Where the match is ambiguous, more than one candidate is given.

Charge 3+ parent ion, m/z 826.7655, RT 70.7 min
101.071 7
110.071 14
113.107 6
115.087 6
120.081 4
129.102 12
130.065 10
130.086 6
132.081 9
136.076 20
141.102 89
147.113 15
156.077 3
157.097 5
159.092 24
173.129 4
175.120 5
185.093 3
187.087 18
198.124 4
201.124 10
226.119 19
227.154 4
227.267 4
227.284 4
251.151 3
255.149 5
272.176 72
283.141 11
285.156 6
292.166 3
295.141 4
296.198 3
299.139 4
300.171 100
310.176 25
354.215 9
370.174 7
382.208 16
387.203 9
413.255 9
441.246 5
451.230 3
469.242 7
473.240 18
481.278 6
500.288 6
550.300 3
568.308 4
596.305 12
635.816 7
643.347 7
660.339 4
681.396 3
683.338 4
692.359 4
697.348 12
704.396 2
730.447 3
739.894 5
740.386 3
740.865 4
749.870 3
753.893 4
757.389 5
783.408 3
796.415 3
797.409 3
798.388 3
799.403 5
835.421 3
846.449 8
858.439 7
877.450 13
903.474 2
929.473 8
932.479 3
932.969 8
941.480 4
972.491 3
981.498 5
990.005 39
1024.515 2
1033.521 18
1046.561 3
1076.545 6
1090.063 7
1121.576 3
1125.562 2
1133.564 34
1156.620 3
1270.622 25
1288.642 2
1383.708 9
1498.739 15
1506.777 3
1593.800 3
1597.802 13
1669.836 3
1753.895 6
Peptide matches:
1) IWLSPQGVVDLHGFATNGLYYK | near certain, 99%
Modified residues: none
Calculated mass: 2477.2743 Da
Precursor error: +0.1 ppm
Bonds covered: 18 of 21
Neutral mass: 2477.275 Da
Order taken from the database: I1-W2, G7-V8, G18-L19
Ions assigned:
mz,ion
101.07,Imm-Q
110.07,Imm-H
120.08,Imm-F
129.10,y1-H2O
130.09,y1-NH3
136.08,Imm-Y
147.11,y1
157.10,int. GV
159.09,Imm-W
173.13,int. LS-CO
185.09,int. SP
198.12,int. PQ-CO
201.12,int. LS
226.12,int. PQ
251.15,int. LH
272.18,a2
283.14,int. PQG
285.16,y4-NH3²⁺
292.17,y2-H2O
300.17,b2
310.18,y2
370.17,int. SPQG
382.21,int. PQGV
387.20,int. WLS
413.26,b3
473.24,y3
481.28,int. PQGVV
500.29,b4
596.31,int. PQGVVD
635.82,y11²⁺
643.35,y5
692.36,y12²⁺
740.87,y13-H2O²⁺
749.87,y13²⁺
757.39,y6
799.40,y14²⁺
858.44,y7
877.45,y16²⁺
929.47,y8
932.48,y17-H2O²⁺
932.97,y17-NH3²⁺
941.48,y17²⁺
981.50,y18-NH3²⁺
990.01,y18²⁺
1024.52,y19-H2O²⁺
1033.52,y19²⁺
1076.55,y9
1090.06,y20²⁺
1133.56,y10
1270.62,y11
1383.71,y12
1498.74,y13
1597.80,y14
1753.90,y16

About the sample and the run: The protease used was trypsin. The fragmentation method was HCD.